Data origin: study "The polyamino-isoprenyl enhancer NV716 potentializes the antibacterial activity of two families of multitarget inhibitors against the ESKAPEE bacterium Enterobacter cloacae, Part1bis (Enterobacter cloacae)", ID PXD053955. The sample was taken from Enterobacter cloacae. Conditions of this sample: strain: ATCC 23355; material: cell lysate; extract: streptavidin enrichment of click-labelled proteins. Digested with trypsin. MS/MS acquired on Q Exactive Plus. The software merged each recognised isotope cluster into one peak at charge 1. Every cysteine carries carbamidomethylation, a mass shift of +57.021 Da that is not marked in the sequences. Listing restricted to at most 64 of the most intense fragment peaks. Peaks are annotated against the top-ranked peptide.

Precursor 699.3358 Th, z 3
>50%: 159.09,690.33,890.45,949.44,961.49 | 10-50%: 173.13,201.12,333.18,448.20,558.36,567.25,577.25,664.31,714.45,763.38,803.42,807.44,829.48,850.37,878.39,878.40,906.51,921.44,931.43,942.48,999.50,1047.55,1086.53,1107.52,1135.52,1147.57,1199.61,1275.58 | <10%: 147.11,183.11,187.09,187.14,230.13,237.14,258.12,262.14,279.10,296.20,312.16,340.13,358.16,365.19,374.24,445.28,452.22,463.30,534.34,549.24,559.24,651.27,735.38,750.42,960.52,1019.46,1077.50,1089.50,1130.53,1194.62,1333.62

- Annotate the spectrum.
  949.44 [b9], 890.45 [y8], 159.09 [immonium W], 690.33 [y6], 961.49 [y9], 577.25 [y5], 1135.52 [b10], 803.42 [y7], 567.25 [b5], 448.20 [y4], 878.40 [b8], 763.38 [b7], 201.12 [int SI], 173.13 [int SI-CO], 921.44 [a9], 1147.57 [y10], 333.18 [y3], 1275.58 [b12-H2O], 931.43 [b9-H2O], 1107.52 [a10], 664.31 [b6], 258.12 [int AW], 549.24 [b5-H2O], 262.14 [y2], 147.11 [y1], 340.13 [int HSD], 312.16 [int DPV], 559.24 [y5-H2O], 452.22 [b4], 735.38 [a7], 183.11 [int SI-H2O], 358.16 [int IED], 230.13 [int AW-CO], 1333.62 [y12], 1130.53 [y10-NH3]

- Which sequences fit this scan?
  * VQHSDPVDAWASIIEDADK - 99%

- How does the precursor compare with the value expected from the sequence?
  The calculated value is m/z 699.3359, and the resulting error is -0.1 ppm.

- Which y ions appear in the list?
  y1, y2, y3, y4, y5, y6, y7, y8, y9, y10 and y12.

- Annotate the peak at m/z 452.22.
  m/z: 452.22 | Ion: b4 | Description: the first 4 residues (VQHS), charge 1+

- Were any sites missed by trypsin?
  None were missed.